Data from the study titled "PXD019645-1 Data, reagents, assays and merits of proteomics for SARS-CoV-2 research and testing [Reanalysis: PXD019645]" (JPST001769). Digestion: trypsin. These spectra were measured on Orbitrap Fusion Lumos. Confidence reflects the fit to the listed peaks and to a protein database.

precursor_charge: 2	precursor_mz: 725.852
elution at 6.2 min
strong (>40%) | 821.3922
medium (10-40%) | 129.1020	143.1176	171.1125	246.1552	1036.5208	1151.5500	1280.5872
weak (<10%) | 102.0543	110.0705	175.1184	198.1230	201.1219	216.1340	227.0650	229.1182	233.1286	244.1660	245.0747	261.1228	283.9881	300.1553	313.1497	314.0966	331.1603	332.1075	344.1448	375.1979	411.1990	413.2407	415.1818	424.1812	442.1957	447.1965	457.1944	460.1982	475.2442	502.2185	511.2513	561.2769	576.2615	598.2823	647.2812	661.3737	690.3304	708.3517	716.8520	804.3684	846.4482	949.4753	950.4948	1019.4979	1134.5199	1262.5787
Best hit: AVEDSKPYWEAR (high, 99%)
Molecular formula: C65H95N17O21; Matched intensity: 83%; Bonds covered: 10 of 11; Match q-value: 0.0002; Residues whose order the peaks leave open: P7-Y8
Fragment ions: y6 = 821.3922, a2 = 143.1176, y10 = 1280.5872, y8 = 1036.5208, b2 = 171.1125, y9 = 1151.5500, y2 = 246.1552, SK internal = 216.1340, y10-H2O = 1262.5787, y4 = 561.2769, y1 = 175.1184, EDS-H2O internal = 314.0966, y6-NH3 = 804.3684, b4 = 415.1818, EDS internal = 332.1075, y3 = 375.1979, y11 2+ = 690.3304, SK-H2O internal = 198.1230, DSK-H2O internal = 313.1497, y6 2+ = 411.1990, immonium E = 102.0543, ED-H2O internal = 227.0650, PY internal = 261.1228, b3 = 300.1553, DSK internal = 331.1603, b5 = 502.2185, ED internal = 245.0747, y7 2+ = 475.2442, VE-CO internal = 201.1219, PYWEA internal = 647.2812, y8-NH3 = 1019.4979, prec-H2O 2+ = 716.8520, y9-NH3 = 1134.5199, VED internal = 344.1448, PY-CO internal = 233.1286, VE internal = 229.1182